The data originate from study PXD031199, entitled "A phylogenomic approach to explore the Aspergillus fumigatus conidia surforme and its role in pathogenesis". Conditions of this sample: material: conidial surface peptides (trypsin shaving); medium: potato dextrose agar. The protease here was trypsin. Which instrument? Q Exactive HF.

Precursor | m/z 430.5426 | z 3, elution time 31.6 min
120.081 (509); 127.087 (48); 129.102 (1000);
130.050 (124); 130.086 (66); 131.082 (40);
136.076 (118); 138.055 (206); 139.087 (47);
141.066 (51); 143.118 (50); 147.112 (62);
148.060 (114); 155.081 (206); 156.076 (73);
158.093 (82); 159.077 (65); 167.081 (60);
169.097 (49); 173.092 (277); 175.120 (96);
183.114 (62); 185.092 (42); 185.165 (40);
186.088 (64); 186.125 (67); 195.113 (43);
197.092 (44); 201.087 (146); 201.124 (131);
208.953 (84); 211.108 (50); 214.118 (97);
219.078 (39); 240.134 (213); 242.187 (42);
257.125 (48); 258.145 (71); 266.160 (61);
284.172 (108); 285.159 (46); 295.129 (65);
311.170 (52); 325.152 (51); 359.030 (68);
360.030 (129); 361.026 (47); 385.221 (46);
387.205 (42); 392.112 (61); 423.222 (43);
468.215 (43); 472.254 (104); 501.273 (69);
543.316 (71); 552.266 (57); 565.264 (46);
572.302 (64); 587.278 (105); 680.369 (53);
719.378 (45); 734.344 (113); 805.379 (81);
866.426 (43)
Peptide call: AEVNAAFDSTHK
Match probability: 99%
Mods: none; Molecular formula: C55H84N16O20; Calculated mass: 1288.6048 Da; Mass error: +0.9 ppm; Matched intensity: 44%; Cleavages seen: 8 of 11; Stretches of unproven order: A1-E2, V3-A5
Labelled peaks: 120.081 = imm(F) | 129.102 = y1-H2O+ | 130.086 = y1-NH3+ | 147.112 = y1+ | 173.092 = a2+ | 201.087 = b2+ | 257.125 = internal NAA | 266.160 = y2-H2O+ | 284.172 = y2+ | 385.221 = y3+ | 468.215 = b5-NH3+ | 472.254 = y4+ | 587.278 = y5+ | 734.344 = y6+ | 805.379 = y7+